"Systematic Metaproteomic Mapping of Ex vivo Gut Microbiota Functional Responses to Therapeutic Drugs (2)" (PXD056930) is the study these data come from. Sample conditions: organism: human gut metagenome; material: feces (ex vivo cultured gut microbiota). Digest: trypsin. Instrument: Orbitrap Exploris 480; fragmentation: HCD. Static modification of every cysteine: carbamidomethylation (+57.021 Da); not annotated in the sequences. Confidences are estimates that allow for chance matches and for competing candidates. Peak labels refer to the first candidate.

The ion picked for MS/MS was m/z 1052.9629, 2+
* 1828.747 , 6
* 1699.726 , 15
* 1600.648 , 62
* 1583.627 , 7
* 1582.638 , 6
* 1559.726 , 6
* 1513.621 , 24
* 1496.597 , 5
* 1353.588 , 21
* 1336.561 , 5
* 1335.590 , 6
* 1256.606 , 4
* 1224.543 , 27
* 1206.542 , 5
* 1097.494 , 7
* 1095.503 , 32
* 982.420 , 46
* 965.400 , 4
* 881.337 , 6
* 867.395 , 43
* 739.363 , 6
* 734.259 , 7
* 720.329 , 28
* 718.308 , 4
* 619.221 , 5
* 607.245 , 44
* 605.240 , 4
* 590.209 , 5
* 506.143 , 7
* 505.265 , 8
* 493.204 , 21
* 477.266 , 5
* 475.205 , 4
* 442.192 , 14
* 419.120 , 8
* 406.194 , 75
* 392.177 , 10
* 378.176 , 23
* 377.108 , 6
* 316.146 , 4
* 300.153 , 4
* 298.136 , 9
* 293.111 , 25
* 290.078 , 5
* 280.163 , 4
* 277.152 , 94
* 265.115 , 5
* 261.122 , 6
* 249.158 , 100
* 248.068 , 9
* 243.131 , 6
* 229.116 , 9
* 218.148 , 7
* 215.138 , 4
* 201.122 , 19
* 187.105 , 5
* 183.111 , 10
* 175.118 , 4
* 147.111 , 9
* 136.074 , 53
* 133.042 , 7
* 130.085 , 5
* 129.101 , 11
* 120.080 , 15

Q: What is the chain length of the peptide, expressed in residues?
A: Number of residues: 17.

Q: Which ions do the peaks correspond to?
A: 249.158 is a2 | 277.152 is b2 | 406.194 is b3 | 1600.648 is y13 | 136.074 is immonium Y | 982.420 is y8 | 607.245 is y5 | 867.395 is y7 | 1095.503 is y9 | 720.329 is y6 | 1224.543 is y10 | 293.111 is internal YE | 1513.621 is y12 | 378.176 is y3 | 1353.588 is y11 | 493.204 is y4 | 201.122 is y2-NH3 | 120.080 is immonium F | 1699.726 is y14 | 129.101 is y1-H2O | 392.177 is internal YEV | 298.136 is internal EVS-H2O | 147.111 is y1 | 229.116 is internal EV | 248.068 is internal SC | 505.265 is b4 | 419.120 is internal CEE | 133.042 is immonium C(cam) | 1583.627 is y13-NH3 | 218.148 is y2 | 1828.747 is y15 | 1582.638 is y13-H2O | 377.108 is internal SCE | 243.131 is internal EL | 1336.561 is y11-NH3 | 290.078 is internal CE | 187.105 is internal VS | 1206.542 is y10-H2O | 265.115 is internal YE-CO | 1496.597 is y12-NH3 | 477.266 is a4 | 130.085 is y1-NH3 | 965.400 is y8-NH3 | 215.138 is internal EL-CO | 316.146 is internal EVS

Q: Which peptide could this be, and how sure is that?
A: {"LYEVSCEELDFLNDCAK": "very strong"}